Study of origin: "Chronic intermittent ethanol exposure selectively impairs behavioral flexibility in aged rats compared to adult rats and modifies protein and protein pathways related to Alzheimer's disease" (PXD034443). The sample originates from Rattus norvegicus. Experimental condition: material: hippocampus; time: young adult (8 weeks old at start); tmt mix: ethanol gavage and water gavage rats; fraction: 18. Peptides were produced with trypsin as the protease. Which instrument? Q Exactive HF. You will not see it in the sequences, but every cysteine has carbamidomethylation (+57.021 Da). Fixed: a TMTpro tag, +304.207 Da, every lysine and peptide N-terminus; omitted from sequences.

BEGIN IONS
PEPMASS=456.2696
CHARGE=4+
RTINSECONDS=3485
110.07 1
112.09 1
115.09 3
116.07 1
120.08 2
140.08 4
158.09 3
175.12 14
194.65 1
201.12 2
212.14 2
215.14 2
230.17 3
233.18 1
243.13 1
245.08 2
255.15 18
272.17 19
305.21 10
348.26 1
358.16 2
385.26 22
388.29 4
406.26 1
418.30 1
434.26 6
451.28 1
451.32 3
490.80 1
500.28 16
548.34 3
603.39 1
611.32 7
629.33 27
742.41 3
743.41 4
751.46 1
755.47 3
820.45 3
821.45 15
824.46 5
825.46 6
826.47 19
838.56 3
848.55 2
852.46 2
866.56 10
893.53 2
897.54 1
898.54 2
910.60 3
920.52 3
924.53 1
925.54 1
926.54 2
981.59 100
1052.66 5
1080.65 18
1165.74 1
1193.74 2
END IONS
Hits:
  EKDVLEDIPR (prob. 99%)
Modifications: only the fixed ones; Molecular formula: C68[13C]14H138N16[15N]4O25; Monoisotopic mass: 1821.0493 Da; Precursor error: -0.0 ppm; Bond coverage: 9 of 9; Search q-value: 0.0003; From protein: Microtubule-associated protein 2 (Map2, P15146); Organism: Rattus norvegicus; Observed mass: 1821.049 Da; Residues whose order the peaks leave open: none
Interpreted peaks:
m/z 112.09: imm. R-NH3
m/z 158.09: y1-NH3
m/z 175.12: y1
m/z 215.14: int. LE-CO
m/z 243.13: int. LE
m/z 245.08: int. ED
m/z 255.15: y2-NH3
m/z 272.17: y2
m/z 305.21: cleaved tag
m/z 358.16: int. LED
m/z 385.26: y3
m/z 406.26: a1
m/z 434.26: b1
m/z 500.28: y4
m/z 548.34: int. KD
m/z 611.32: y5-H2O
m/z 629.33: y5
m/z 742.41: y6
m/z 838.56: a2
m/z 848.55: b2-H2O
m/z 866.56: b2
m/z 981.59: b3
m/z 1052.66: a4
m/z 1080.65: b4
m/z 1165.74: a5
m/z 1193.74: b5